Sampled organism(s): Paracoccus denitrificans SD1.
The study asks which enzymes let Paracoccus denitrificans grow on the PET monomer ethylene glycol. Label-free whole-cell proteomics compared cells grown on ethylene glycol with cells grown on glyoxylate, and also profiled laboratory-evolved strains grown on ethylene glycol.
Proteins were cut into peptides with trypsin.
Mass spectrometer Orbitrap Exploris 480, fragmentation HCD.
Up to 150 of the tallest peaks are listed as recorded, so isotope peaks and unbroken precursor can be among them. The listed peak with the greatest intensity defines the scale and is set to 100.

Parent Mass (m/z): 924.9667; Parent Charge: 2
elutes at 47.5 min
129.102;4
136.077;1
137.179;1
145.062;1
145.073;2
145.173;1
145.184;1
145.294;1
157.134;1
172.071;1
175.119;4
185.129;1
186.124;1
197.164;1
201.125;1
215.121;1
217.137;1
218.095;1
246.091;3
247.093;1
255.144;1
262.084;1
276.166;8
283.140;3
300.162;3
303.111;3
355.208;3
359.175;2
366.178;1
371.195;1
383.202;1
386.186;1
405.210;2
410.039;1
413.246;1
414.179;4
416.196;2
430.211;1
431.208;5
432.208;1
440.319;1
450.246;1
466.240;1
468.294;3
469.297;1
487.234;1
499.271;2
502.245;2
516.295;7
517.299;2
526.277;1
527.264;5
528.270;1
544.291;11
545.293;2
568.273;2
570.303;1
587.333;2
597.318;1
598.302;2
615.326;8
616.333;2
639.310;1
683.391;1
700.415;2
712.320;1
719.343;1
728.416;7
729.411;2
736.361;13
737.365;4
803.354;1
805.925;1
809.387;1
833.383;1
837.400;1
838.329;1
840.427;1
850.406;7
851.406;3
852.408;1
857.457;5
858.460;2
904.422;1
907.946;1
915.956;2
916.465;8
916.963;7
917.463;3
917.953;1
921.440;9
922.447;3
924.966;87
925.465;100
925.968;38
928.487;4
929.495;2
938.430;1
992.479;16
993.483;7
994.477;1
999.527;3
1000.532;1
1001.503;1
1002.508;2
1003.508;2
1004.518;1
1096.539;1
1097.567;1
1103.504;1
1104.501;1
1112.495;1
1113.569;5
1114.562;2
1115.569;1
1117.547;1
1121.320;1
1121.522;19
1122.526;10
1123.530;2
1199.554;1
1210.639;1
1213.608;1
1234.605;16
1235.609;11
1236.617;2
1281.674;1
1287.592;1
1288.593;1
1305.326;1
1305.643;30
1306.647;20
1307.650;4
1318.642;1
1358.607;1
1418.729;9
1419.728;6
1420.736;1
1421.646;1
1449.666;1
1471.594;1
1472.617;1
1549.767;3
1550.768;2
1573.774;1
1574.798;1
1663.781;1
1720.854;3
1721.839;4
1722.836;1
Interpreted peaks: 925.47 parent(2+) isotope, 924.97 parent(2+), 925.97 parent(2+) 2nd isotope, 1305.64 y12, 1306.65 y12 isotope, 1121.52 y10, 992.48 y9, 1234.61 y11, 736.36 y6, 544.29 b5, 1235.61 y11 isotope, 1122.53 y10 isotope, 921.44 y8, 1418.73 y13, 276.17 y2, 615.33 b6, 850.41 y7, 993.48 y9 isotope, 516.30 a5, 728.42 b7, 1419.73 y13 isotope, 527.26 b5-NH3, 857.46 b8, 431.21 b4, 1113.57 b11, 1307.65 y12 2nd isotope, 175.12 y1, 928.49 b9, 414.18 b4-NH3, 737.37 y6 isotope, 922.45 y8 isotope, 303.11 int GNM, 999.53 b10, 1549.77 y14, 283.14 b3-NH3, 246.09 int NM, 851.41 y7 isotope, 587.33 a6, 405.21 y3, 545.29 b5 isotope, 915.96 parent-H2O(2+), 416.20 int GNMI, 1550.77 y14 isotope, 1236.62 y11 2nd isotope, 858.46 b8 isotope, 598.30 b6-NH3, 700.42 a7, 616.33 b6 isotope, 1123.53 y10 2nd isotope, 517.30 a5 isotope, 568.27 y4, 929.50 b9 isotope, 359.18 int NMI, 1000.53 b10 isotope, 719.34 y6-NH3, 185.13 int IA, 994.48 y9 2nd isotope, 1573.77 b15, 1420.74 y13 2nd isotope, 1096.54 b11-NH3, 528.27 b5-NH3 isotope, 172.07 int GN, 432.21 b4 isotope, 1104.50 y10-NH3, 526.28 b5-H2O, 247.09 int NM isotope, 852.41 y7 2nd isotope, 597.32 b6-H2O, 833.38 y7-NH3, 186.12 b2, 904.42 y8-NH3, 1103.50 y10-H2O, 1281.67 b13, 639.31 y5, 157.13 int IA-CO, 218.10 int NM-CO, 136.08 imm(Y), 840.43 b8-NH3, 430.21 int NMIA
Top candidate: KGNMIALEAANPAYETR
Probability: 99%
Other possibilities: none close
Modified residues: none
Calculated monoisotopic mass: 1847.9200 Da
Precursor error: -0.6 ppm
Bonds covered: 15 of 16
Source protein: LexA repressor (lexA, A1B3Z0)
Residues: 196-212
Neutral mass: 1847.919 Da
Order taken from the database: K1-G2